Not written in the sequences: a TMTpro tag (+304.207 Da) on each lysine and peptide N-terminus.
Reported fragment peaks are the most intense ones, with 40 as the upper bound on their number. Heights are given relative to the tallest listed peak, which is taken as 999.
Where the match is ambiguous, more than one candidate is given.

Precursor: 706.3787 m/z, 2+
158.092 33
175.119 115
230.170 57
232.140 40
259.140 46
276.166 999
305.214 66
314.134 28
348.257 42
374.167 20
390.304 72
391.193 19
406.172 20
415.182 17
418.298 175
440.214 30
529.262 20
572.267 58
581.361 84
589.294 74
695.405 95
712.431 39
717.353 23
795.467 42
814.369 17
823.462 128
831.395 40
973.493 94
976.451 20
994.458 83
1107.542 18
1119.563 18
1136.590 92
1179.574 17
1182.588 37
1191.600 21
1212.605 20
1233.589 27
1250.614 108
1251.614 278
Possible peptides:
1) LYNQPTDTR - very high
Modified residues: only the fixed ones
Formula: C55[13C]7H99N15[15N]2O20
Theoretical neutral mass: 1410.7428 Da
Share of listed intensity explained: 74%
Bond coverage: 7 of 8
Protein match: Solute carrier family 25 member 35 (Slc25a35, Q5SWT3)
Species: Mus musculus
Neutral mass: 1410.743 Da
Matched peaks:
158.092 33 y1-17
175.119 115 y1
230.170 57 unassigned
232.140 40 unassigned
259.140 46 y2-17
276.166 999 y2
305.214 66 cleaved tag
314.134 28 int(PTD)
348.257 42 unassigned
374.167 20 y3-17
390.304 72 a1
391.193 19 y3
406.172 20 int(YNQ)
415.182 17 int(PTDT)
418.298 175 b1
440.214 30 unassigned
529.262 20 unassigned
572.267 58 y5-17
581.361 84 b2
589.294 74 y5
695.405 95 b3
712.431 39 unassigned
717.353 23 y6
795.467 42 a4
814.369 17 y7-17
823.462 128 b4
831.395 40 y7
973.493 94 unassigned
976.451 20 y8-18
994.458 83 y8
1107.542 18 unassigned
1119.563 18 b7-17
1136.590 92 b7
1179.574 17 unassigned
1182.588 37 unassigned
1191.600 21 unassigned
1212.605 20 unassigned
1233.589 27 unassigned
1250.614 108 unassigned
1251.614 278 unassigned

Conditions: Organism of origin: Mus musculus. Recorded for this sample: strain: C57BL/6J; genotype: wild type; mixed in run: ages 6, 15, 24 and 30 months. The enzyme used for digestion was trypsin. The instrument used was Orbitrap Fusion Lumos.